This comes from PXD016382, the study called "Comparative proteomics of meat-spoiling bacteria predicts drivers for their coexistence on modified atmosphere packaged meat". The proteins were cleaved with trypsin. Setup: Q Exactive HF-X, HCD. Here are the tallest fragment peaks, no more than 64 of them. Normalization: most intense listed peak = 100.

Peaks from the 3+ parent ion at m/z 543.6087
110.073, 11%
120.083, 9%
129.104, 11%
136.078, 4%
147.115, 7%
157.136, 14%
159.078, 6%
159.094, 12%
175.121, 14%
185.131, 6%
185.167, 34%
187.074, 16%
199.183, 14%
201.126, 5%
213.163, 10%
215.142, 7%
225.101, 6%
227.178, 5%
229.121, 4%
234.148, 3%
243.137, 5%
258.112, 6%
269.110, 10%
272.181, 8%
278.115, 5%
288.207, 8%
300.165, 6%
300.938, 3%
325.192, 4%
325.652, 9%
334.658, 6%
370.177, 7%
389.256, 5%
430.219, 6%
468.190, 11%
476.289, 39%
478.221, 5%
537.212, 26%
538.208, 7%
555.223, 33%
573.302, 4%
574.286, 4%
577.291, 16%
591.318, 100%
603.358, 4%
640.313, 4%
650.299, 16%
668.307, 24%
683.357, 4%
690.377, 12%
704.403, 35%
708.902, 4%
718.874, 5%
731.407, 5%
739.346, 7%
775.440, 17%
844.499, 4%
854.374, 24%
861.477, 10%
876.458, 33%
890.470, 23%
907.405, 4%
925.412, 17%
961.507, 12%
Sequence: HSNESIADAIDSTLR (confidence 99%)
Modifications: none; Calculated monoisotopic mass: 1627.7802 Da; Explained intensity: 69%; Backbone bonds with an ion: 12 of 14; Residues whose order the peaks leave open: H1-S2, N3-E4
Peak identities:
ion	m/z
H immonium	110.073
internal-IA-CO	157.136
internal-AD-CO	159.078
y1	175.121
internal-IA	185.131
internal-AD	187.074
internal-SI	201.126
internal-TL	215.142
b2	225.101
internal-ID	229.121
internal-ADA	258.112
b5-H2O^2	269.110
b5^2	278.115
y2	288.207
b6-H2O^2	325.652
b6^2	334.658
b7^2	370.177
y3	389.256
b4	468.190
y4	476.289
b5-H2O	537.212
b5	555.223
y5-H2O	573.302
y5-NH3	574.286
y5	591.318
a6	640.313
b6-H2O	650.299
b6	668.307
y6	704.403
b7	739.346
y7	775.440
b8	854.374
y8	890.470
b9-H2O	907.405
b9	925.412
y9	961.507